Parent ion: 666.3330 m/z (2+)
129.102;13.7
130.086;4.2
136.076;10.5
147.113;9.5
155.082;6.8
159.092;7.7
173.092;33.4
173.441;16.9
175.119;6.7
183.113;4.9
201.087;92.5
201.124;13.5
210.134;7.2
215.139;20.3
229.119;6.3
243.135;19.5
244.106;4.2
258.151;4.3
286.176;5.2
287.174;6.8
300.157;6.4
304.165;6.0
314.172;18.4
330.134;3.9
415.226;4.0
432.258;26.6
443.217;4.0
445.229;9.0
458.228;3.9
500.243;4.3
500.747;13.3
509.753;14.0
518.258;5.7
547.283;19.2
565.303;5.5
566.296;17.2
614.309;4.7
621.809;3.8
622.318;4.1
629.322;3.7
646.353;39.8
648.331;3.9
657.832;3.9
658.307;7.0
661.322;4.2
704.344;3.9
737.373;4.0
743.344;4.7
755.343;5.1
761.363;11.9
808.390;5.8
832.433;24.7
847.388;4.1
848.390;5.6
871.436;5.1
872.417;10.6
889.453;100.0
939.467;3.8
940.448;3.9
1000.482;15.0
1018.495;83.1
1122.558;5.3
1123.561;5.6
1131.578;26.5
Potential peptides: {"AEIEGWVDREK": "confident, 99%"}
Elemental formula: C58H90N16O20
Theoretical neutral mass: 1330.6517 Da
Explained intensity: 77%
Bonds covered: 8 of 10
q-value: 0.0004
Measured neutral mass: 1330.651 Da
Stretches of unproven order: A1-E2, R9-E10
Fragment matches: 147.11 y1 | 432.26 y3 | 547.28 y4 | 646.35 y5 | 832.43 y6 | 889.45 y7 | 445.23 y7 2+ | 1018.50 y8 | 509.75 y8 2+ | 1131.58 y9 | 566.30 y9 2+ | 201.09 b2 | 314.17 b3 | 443.22 b4 | 500.24 b5 | 129.10 y1-H2O | 130.09 y1-NH3 | 415.23 y3-NH3 | 629.32 y5-NH3 | 871.44 y7-H2O | 872.42 y7-NH3 | 1000.48 y8-H2O | 500.75 y8-H2O 2+ | 621.81 y10-H2O 2+ | 173.09 a2 | 286.18 a3 | 657.83 precursor-NH3 2+ | 215.14 int. EI-CO | 243.14 int. EI | 244.11 int. GW | 300.16 int. IEG | 159.09 immonium W

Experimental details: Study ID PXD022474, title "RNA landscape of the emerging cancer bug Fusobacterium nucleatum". The sample under study is from Fusobacterium nucleatum subsp. nucleatum ATCC 23726. The proteins were cleaved with trypsin. Fragmentation by HCD; spectra measured on Orbitrap Fusion.